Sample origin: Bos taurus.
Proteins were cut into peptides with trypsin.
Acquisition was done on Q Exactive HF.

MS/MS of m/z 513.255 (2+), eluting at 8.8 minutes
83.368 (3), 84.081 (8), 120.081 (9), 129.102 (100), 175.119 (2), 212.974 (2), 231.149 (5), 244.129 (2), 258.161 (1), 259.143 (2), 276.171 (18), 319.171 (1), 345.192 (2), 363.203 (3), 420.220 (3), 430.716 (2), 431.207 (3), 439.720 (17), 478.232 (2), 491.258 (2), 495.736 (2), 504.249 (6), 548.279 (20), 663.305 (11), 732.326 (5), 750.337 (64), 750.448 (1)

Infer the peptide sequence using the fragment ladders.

At charge 2+, a precursor m/z of 513.255 gives a neutral mass of 1024.495 Da.

Beginning at water plus a proton (19.018), read the y ions from the C-terminus:
y1 175.119: +156.101 = R
y3 319.171: +144.052 = a gap, perhaps G + S
y4 420.220: +101.049 = T
y5 491.258: +71.038 = A
y6 548.279: +57.021 = G
y7 663.305: +115.026 = D
y8 750.337: +87.032 = S
Going from the last y ion to the whole peptide (MH+): 275.17 = a gap, perhaps F + K

From a start of one proton (1.007), the b ions read from the N-terminal end:
b2 276.171: +275.164 = a gap, perhaps F + K
b3 363.203: +87.032 = S
b4 478.232: +115.029 = D

What the steps support is [gap 275.164]SDGAT[gap 144.052]R; they leave the rest open.

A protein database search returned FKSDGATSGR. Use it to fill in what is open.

275.164: FK, 275.163 by calculation
144.052: SG, 144.053 by calculation
Peptide mass: 1024.494 Da (calculated).

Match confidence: very high, 99%
Annotation: 750.337: y8; 548.279: y6; 276.171: b2; 439.720: y9²⁺; 663.305: y7; 120.081: imm F; 84.081: imm K-NH3; 504.249: precursor-H2O²⁺; 732.326: y8-H2O; 420.220: y4; 363.203: b3; 431.207: y9-NH3²⁺; 478.232: b4; 430.716: y9-H2O²⁺; 175.119: y1; 491.258: y5; 259.143: b2-NH3; 345.192: b3-H2O; 319.171: y3; 258.161: b2-H2O